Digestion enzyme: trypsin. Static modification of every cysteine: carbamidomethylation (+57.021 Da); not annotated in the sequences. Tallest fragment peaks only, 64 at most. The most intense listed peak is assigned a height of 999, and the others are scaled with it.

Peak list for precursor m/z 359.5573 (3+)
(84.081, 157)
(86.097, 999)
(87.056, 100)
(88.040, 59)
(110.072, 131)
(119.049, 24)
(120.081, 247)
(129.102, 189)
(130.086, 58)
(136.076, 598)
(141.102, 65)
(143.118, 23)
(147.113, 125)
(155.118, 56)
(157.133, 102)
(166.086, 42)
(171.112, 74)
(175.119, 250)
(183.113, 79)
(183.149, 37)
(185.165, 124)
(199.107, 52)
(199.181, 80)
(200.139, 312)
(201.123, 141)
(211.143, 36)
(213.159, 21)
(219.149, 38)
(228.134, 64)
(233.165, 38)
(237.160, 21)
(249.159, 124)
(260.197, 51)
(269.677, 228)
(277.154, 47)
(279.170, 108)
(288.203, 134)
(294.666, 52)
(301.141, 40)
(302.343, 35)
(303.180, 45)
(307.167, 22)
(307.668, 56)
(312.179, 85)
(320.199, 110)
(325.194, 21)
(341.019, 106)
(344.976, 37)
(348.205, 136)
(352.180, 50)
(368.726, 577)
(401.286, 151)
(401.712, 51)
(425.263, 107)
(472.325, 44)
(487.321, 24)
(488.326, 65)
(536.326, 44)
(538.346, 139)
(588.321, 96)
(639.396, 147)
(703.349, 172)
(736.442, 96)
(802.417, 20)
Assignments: y1 at 175.119; y2 at 288.203; y3 at 401.286; y4 at 538.346; y4^2 at 269.677; y5 at 639.396; y5^2 at 320.199; y6 at 736.442; y6^2 at 368.726; b2 at 228.134; a1 at 87.056; a2 at 200.139; internal PT-CO at 171.112; internal LP-CO at 183.149; internal PT at 199.107; internal LP at 211.143; imm. L/I at 86.097; imm. H at 110.072
First choice: NLLPTHILR - secure
Mods: none
Calculated monoisotopic mass: 1075.6502 Da
Mass error: -0.1 ppm
Explained intensity: 48%
Bonds covered: 7 of 8
Observed mass: 1075.650 Da
Order not shown by the fragments: N1-L2
Probably mixed in: YLVDYLHR [z=3] - b2 at 277.154; y2 at 312.179; y3 at 425.263; y4 at 588.321; y5 at 703.349; y6 at 802.417